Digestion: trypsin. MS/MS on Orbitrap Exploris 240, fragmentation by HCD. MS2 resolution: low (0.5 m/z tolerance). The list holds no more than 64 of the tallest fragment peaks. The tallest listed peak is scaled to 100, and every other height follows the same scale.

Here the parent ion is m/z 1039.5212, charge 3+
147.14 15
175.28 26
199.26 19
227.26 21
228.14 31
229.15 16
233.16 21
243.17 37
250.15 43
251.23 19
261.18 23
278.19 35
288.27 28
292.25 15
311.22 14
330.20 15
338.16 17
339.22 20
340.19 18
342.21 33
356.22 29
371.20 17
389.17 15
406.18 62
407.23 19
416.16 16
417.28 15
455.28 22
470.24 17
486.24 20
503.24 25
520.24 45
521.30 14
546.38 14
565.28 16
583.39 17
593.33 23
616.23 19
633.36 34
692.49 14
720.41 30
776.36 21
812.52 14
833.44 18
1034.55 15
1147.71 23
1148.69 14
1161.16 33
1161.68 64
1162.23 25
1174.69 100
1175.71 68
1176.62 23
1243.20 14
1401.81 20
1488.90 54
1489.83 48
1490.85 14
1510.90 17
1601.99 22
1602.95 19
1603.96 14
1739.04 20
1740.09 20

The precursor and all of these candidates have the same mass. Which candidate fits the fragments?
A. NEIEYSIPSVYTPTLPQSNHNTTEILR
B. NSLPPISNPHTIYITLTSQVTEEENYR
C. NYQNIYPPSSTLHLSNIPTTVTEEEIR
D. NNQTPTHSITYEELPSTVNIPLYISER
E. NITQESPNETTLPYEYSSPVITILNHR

Answer: C, NYQNIYPPSSTLHLSNIPTTVTEEEIR. For the b and y ions, the match counts are 5 for A, 6 for B, 17 for C, 5 for D and 2 for E.

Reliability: 0.99
Annotation:
1174.69 y10
1175.71 y10 isotope
406.18 b3
1488.90 y13
1489.83 y13 isotope
520.24 b4
250.15 a2
278.19 b2
633.36 b5
1161.16 y21^2
288.27 y2
175.28 y1
503.24 b4-NH3
261.18 b2-NH3
1601.99 y14
776.36 y6
1739.04 y15
1740.09 y15 isotope
1401.81 y12
407.23 b3 isotope
1602.95 y14 isotope
338.16 y5^2
417.28 y3
389.17 b3-NH3
521.30 b4 isotope
546.38 y4